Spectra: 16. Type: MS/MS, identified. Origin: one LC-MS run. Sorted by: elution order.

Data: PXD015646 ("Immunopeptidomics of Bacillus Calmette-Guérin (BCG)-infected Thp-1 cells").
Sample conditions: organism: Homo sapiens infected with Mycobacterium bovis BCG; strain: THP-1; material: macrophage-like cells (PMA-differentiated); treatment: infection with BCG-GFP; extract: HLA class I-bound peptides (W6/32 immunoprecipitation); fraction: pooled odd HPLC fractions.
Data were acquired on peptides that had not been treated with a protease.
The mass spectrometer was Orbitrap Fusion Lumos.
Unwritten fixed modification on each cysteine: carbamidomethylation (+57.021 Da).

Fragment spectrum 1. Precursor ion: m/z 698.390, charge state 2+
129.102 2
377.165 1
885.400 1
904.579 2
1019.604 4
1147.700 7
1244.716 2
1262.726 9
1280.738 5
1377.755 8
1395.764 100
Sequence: RILKHGAKDKDD
ID confidence: fairly confident, 90%
Assignments:
377.165: y3
885.400: y8
904.579: b8
1019.604: b9
1147.700: b10
1262.726: b11
1244.716: b11-H2O
1395.764: prec

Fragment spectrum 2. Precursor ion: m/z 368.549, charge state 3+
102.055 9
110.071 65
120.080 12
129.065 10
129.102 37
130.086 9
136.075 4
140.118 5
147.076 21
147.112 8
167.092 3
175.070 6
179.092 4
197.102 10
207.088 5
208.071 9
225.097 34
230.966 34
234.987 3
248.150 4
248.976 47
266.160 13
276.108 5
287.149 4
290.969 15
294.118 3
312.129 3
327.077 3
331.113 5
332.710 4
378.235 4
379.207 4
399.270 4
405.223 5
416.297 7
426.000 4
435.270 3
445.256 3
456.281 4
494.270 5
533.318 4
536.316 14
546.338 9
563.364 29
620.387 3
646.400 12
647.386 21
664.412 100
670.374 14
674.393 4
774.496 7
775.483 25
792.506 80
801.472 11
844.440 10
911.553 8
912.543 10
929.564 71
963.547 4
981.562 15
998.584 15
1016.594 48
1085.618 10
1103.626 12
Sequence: SSHKTFRIK
ID confidence: confident, 99%
Assignments:
147.112: y1
416.297: y3
563.364: y4
664.412: y5
332.710: y5^2
792.506: y6
929.564: y7
1016.594: y8
175.070: b2
312.129: b3
844.440: b7
129.102: y1-H2O
130.086: y1-NH3
399.270: y3-NH3
546.338: y4-NH3
646.400: y5-H2O
647.386: y5-NH3
774.496: y6-H2O
775.483: y6-NH3
911.553: y7-H2O
912.543: y7-NH3
456.281: y7-H2O^2
998.584: y8-H2O
294.118: b3-H2O
147.076: a2
1103.626: prec
197.102: internal-SH-CO
207.088: internal-SH-H2O
225.097: internal-SH
266.160: internal-HK
405.223: internal-TFR
533.318: internal-KTFR
110.071: imm(H)
120.080: imm(F)

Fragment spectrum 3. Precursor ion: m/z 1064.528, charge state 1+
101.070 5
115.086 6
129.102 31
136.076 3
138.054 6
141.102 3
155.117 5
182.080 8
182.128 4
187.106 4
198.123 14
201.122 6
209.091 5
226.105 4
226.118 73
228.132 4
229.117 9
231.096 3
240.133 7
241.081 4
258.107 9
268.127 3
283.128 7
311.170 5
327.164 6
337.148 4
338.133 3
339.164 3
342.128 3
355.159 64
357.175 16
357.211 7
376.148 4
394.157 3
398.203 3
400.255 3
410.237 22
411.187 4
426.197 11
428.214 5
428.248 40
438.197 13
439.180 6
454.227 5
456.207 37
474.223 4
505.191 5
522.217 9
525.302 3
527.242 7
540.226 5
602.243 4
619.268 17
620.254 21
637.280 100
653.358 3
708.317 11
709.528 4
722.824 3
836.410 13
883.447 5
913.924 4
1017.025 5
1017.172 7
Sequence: VEKAPQETY
ID confidence: confident, 99%
Assignments:
182.080: y1
283.128: y2
540.226: y4
637.280: y5
708.317: y6
836.410: y7
229.117: b2
357.211: b3
428.248: b4
525.302: b5
653.358: b6
883.447: b8
394.157: y3-H2O
522.217: y4-H2O
619.268: y5-H2O
620.254: y5-NH3
410.237: b4-H2O
201.122: a2
400.255: a4
198.123: internal-PQ-CO
226.118: internal-PQ
231.096: internal-ET
258.107: internal-QE
337.148: internal-PQE-H2O
355.159: internal-PQE
426.197: internal-APQE
456.207: internal-PQET
101.070: imm(Q)
136.076: imm(Y)

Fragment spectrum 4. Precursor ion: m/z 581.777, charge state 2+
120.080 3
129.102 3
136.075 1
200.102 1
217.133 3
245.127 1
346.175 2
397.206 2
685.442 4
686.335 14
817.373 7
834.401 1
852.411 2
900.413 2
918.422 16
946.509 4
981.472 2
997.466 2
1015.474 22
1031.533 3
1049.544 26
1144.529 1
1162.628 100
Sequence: FPTMPRHNY
ID confidence: confident, 99%
Assignments:
686.335: y5
817.373: y6
918.422: y7
1015.474: y8
245.127: b2
346.175: b3
981.472: b8
900.413: y7-H2O
997.466: y8-H2O
217.133: a2
120.080: imm(F)
136.075: imm(Y)

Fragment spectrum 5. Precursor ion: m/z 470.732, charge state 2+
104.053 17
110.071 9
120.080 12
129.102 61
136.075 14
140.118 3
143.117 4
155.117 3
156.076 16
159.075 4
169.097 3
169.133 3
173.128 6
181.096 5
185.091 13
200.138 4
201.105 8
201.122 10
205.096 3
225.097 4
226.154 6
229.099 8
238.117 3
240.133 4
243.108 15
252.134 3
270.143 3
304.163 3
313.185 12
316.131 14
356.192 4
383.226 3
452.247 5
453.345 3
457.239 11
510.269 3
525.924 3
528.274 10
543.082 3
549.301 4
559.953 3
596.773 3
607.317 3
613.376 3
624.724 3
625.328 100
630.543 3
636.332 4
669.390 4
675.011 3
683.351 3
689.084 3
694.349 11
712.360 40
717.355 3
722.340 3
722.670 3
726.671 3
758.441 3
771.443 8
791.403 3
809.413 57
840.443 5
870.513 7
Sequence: MPSPATLSH
ID confidence: confident, 99%
Assignments:
156.076: y1
243.108: y2
356.192: y3
457.239: y4
528.274: y5
625.328: y6
712.360: y7
809.413: y8
229.099: b2
316.131: b3
225.097: y2-H2O
510.269: y5-H2O
607.317: y6-H2O
304.163: y6-H2O^2
694.349: y7-H2O
791.403: y8-H2O
201.105: a2
169.097: internal-PA
173.128: internal-LS-CO
185.091: internal-PS
201.122: internal-LS
252.134: internal-PAT-H2O
270.143: internal-PAT
383.226: internal-PATL
104.053: imm(M)
110.071: imm(H)

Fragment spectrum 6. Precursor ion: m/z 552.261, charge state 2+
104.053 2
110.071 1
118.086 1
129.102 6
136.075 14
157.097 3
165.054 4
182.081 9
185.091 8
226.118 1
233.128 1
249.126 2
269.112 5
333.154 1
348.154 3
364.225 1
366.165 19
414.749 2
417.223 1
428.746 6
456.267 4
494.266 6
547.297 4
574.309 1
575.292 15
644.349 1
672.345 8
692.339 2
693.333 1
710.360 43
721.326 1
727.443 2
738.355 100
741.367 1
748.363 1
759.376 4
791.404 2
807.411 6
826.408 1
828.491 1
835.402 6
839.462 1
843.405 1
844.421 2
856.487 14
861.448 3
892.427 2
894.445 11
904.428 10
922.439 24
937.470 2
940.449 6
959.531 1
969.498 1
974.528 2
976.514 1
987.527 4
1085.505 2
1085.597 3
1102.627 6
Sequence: YPRSAYPSY
ID confidence: confident, 99%
Assignments:
182.081: y1
269.112: y2
366.165: y3
843.405: y7
940.449: y8
417.223: b3
575.292: b5
738.355: b6
835.402: b7
922.439: b8
348.154: y3-H2O
721.326: b6-NH3
904.428: b8-H2O
233.128: a2
547.297: a5
710.360: a6
807.411: a7
894.445: a8
157.097: internal-PS-CO
185.091: internal-PS
672.345: internal-PRSAYP
136.075: imm(Y)
Probably co-isolated: KLRSELEMV, 2+, precursor 552.81. Ions: y1 118.086, y2 249.126, b6 727.443, b7 856.487, y8 976.514, b8 987.527

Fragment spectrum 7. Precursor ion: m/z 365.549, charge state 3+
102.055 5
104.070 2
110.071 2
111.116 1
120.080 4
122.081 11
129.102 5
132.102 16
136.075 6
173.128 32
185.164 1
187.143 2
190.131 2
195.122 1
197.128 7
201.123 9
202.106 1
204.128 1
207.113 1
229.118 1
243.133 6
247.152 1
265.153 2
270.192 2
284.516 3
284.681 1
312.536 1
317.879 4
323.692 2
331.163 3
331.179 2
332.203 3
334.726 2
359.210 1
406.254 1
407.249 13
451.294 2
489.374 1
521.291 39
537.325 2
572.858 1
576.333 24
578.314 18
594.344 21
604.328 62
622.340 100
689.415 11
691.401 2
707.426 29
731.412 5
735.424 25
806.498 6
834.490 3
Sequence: RLHNTIVEI
ID confidence: confident, 99%
Assignments:
132.102: y1
270.192: b2
407.249: b3
204.128: b3^2
521.291: b4
622.340: b5
735.424: b6
834.490: b7
243.133: y2-H2O
195.122: b3-H2O^2
604.328: b5-H2O
359.210: b6-H2O^2
594.344: a5
707.426: a6
806.498: a7
201.123: internal-VE-CO
229.118: internal-VE
102.055: imm(E)
110.071: imm(H)

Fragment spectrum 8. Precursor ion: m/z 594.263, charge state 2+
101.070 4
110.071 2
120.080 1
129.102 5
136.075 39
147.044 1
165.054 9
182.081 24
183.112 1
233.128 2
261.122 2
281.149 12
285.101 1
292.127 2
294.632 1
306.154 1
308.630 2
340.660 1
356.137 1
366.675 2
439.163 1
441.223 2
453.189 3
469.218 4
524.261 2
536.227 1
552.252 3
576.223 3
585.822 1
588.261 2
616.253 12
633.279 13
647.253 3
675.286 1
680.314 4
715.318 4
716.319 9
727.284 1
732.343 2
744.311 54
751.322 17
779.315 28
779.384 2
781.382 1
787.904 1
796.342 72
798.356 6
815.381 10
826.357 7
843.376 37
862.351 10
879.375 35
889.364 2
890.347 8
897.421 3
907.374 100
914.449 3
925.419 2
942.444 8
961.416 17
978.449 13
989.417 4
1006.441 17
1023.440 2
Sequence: YPAHM(ox)YQVY
ID confidence: confident, 99%
Assignments:
182.081: y1
281.149: y2
261.122: b2
469.218: b4
616.253: b5
308.630: b5^2
779.315: b6
907.374: b7
1006.441: b8
552.252: b5-CH4SO
715.318: b6-CH4SO
843.376: b7-CH4SO
889.364: b7-H2O
890.347: b7-NH3
942.444: b8-CH4SO
989.417: b8-NH3
233.128: a2
441.223: a4
588.261: a5
751.322: a6
879.375: a7
978.449: a8
306.154: internal-PAH
356.137: internal-AHM(ox)
439.163: internal-M(ox)YQ
453.189: internal-PAHM(ox)
576.223: internal-HM(ox)YQ
744.311: internal-PAHM(ox)YQ
101.070: imm(Q)
110.071: imm(H)
136.075: imm(Y)

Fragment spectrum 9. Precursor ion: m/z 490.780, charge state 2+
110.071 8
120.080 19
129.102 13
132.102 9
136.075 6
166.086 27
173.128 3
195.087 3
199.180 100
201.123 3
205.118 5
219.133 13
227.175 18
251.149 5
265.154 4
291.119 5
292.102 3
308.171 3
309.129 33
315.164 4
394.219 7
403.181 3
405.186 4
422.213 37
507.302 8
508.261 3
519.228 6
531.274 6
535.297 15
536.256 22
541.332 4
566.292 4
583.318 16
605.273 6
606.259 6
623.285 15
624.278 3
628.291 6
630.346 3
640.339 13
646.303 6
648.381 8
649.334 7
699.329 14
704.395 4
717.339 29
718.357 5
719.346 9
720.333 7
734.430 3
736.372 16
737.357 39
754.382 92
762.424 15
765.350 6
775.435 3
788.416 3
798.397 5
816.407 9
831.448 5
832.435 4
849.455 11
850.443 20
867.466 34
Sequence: LINGHLNSL
ID confidence: confident, 99%
Assignments:
132.102: y1
219.133: y2
583.318: y5
640.339: y6
754.382: y7
867.466: y8
227.175: b2
535.297: b5
648.381: b6
762.424: b7
849.455: b8
201.123: y2-H2O
315.164: y3-H2O
566.292: y5-NH3
736.372: y7-H2O
737.357: y7-NH3
850.443: y8-NH3
831.448: b8-H2O
832.435: b8-NH3
199.180: a2
507.302: a5
734.430: a7
195.087: internal-GH
251.149: internal-HL
308.171: internal-GHL
309.129: internal-NGH
422.213: internal-INGH
110.071: imm(H)

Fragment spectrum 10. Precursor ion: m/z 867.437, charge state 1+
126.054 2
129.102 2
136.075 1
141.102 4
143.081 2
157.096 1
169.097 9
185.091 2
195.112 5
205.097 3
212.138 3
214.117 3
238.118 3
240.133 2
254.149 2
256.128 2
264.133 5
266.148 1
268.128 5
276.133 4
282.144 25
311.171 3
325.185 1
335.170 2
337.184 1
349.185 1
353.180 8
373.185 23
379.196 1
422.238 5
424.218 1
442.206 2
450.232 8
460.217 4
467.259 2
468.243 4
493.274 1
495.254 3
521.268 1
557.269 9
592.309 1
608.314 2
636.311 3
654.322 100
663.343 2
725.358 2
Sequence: AAAPPSPAW
ID confidence: confident, 99%
Assignments:
205.097: y1
276.133: y2
373.185: y3
460.217: y4
557.269: y5
654.322: y6
725.358: y7
143.081: b2
214.117: b3
311.171: b4
495.254: b6
592.309: b7
663.343: b8
442.206: y4-H2O
636.311: y6-H2O
467.259: a6
141.102: internal-AP-CO
157.096: internal-PS-CO
169.097: internal-AP
185.091: internal-PS
195.112: internal-PP
238.118: internal-SPA-H2O
240.133: internal-AAP
256.128: internal-SPA
264.133: internal-PPS-H2O
266.148: internal-APP
282.144: internal-PPS
337.184: internal-AAPP
353.180: internal-APPS
379.196: internal-PPSP
450.232: internal-PPSPA

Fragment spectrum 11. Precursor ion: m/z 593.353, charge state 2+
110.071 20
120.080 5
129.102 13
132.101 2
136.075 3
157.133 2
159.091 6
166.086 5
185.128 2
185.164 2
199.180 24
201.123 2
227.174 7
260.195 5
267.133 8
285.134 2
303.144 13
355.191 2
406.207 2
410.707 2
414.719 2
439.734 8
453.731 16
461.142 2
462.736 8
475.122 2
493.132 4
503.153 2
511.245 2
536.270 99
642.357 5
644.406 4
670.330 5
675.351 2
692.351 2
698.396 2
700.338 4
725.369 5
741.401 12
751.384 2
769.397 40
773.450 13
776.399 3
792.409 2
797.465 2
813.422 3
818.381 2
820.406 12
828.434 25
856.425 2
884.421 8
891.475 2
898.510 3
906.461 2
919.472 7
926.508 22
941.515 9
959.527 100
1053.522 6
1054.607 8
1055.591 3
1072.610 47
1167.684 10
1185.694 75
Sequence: LLWERVEKL
ID confidence: confident, 99%
Assignments:
132.101: y1
260.195: y2
644.406: y5
773.450: y6
959.527: y7
1072.610: y8
227.174: b2
698.396: b5
797.465: b6
926.508: b7
1054.607: b8
941.515: y7-H2O
1055.591: y8-NH3
199.180: a2
898.510: a7
1185.694: prec
159.091: imm(W)

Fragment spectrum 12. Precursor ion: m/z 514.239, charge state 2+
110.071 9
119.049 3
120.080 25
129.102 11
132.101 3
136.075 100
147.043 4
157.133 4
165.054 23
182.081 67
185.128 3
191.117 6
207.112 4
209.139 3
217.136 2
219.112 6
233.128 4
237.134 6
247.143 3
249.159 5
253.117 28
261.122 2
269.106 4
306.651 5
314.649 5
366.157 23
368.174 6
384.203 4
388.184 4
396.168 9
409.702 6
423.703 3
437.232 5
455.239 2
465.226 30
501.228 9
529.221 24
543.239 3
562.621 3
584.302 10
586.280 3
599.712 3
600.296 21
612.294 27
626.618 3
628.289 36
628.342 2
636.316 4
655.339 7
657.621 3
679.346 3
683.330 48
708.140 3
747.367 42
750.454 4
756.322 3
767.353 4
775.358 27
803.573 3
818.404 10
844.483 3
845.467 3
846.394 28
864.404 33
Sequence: YPMHVFAY
ID confidence: confident, 99%
Assignments:
182.081: y1
253.117: y2
636.316: y5
767.353: y6
864.404: y7
261.122: b2
529.221: b4
628.289: b5
314.649: b5^2
775.358: b6
388.184: b6^2
846.394: b7
423.703: b7^2
233.128: a2
501.228: a4
600.296: a5
747.367: a6
818.404: a7
191.117: internal-FA-CO
209.139: internal-HV-CO
219.112: internal-FA
237.134: internal-HV
247.143: internal-VF
269.106: internal-MH
366.157: internal-PMH
368.174: internal-MHV
384.203: internal-HVF
455.239: internal-HVFA
465.226: internal-PMHV
612.294: internal-PMHVF
683.330: internal-PMHVFA
110.071: imm(H)
120.080: imm(F)
136.075: imm(Y)

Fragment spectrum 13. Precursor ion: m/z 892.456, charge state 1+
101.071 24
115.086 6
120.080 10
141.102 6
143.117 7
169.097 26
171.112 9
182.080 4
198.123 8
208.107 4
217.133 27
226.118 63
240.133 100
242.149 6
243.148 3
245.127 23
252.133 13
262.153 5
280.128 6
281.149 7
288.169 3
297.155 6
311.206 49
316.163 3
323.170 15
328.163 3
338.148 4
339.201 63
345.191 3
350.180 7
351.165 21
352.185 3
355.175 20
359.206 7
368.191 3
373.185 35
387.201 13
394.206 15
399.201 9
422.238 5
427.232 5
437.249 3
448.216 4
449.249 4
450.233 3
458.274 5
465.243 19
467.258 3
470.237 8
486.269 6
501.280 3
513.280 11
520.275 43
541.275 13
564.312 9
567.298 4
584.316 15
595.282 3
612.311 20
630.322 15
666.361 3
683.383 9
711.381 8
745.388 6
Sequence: FPQPAAVY
ID confidence: confident, 99%
Assignments:
182.080: y1
281.149: y2
352.185: y3
520.275: y5
745.388: y7
245.127: b2
373.185: b3
470.237: b4
541.275: b5
612.311: b6
711.381: b7
595.282: b6-NH3
217.133: a2
345.191: a3
513.280: a5
584.316: a6
683.383: a7
240.133: internal-PAA
242.149: internal-AAV
297.155: internal-QPA
323.170: internal-PQP
339.201: internal-PAAV
368.191: internal-QPAA
394.206: internal-PQPA
465.243: internal-PQPAA
564.312: internal-PQPAAV
101.071: imm(Q)
120.080: imm(F)

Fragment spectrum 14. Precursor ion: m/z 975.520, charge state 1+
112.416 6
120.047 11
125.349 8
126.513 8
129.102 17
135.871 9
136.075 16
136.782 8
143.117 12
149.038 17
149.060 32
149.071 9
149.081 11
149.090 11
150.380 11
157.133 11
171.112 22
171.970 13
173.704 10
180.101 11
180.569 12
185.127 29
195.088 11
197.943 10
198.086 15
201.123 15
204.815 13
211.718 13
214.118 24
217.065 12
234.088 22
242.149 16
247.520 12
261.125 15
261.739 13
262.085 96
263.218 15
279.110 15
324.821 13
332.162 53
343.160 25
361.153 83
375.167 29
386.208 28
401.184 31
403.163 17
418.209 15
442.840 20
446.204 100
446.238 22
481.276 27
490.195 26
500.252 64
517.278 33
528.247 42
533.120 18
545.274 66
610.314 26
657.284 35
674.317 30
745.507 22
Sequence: ALM(ox)NVEVAL
ID confidence: confident, 98%
Assignments:
185.127: b2
332.162: b3
446.204: b4
545.274: b5
674.317: b6
481.276: b5-CH4SO
528.247: b5-NH3
610.314: b6-CH4SO
657.284: b6-NH3
157.133: a2
418.209: a4
517.278: a5
343.160: internal-NVE
361.153: internal-M(ox)NV
375.167: internal-LM(ox)N
490.195: internal-M(ox)NVE

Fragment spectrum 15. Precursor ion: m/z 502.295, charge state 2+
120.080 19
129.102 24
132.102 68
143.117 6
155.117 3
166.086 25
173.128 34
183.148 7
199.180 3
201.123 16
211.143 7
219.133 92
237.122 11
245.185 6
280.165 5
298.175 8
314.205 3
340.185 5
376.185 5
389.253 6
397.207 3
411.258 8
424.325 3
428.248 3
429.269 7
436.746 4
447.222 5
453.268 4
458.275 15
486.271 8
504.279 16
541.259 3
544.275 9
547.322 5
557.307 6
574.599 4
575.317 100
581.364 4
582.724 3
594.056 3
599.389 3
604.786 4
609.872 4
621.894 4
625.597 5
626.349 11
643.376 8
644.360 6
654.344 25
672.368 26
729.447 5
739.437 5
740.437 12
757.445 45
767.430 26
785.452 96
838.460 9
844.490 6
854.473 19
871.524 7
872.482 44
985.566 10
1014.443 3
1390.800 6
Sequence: KLFDAPLSI
ID confidence: confident, 99%
Assignments:
132.102: y1
219.133: y2
429.269: y4
389.253: b3
504.279: b4
575.317: b5
672.368: b6
785.452: b7
872.482: b8
436.746: b8^2
201.123: y2-H2O
314.205: y3-H2O
411.258: y4-H2O
486.271: b4-H2O
557.307: b5-H2O
854.473: b8-H2O
547.322: a5
844.490: a8
183.148: internal-PL-CO
211.143: internal-PL
280.165: internal-PLS-H2O
298.175: internal-PLS
376.185: internal-LFD
397.207: internal-DAPL
447.222: internal-LFDA
120.080: imm(F)

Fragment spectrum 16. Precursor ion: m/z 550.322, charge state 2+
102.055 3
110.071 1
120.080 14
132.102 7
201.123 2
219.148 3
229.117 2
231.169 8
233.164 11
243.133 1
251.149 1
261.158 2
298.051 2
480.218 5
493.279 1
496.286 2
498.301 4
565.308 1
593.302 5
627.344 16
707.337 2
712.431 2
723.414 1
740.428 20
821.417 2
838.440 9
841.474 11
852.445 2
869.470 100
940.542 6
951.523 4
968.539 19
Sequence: RLLDELEVL
ID confidence: confident, 98%
Assignments:
132.102: y1
231.169: y2
498.301: b4
627.344: b5
740.428: b6
869.470: b7
968.539: b8
852.445: b7-NH3
712.431: a6
841.474: a7
940.542: a8
201.123: internal-LD-CO
229.117: internal-LD
243.133: internal-EL
102.055: imm(E)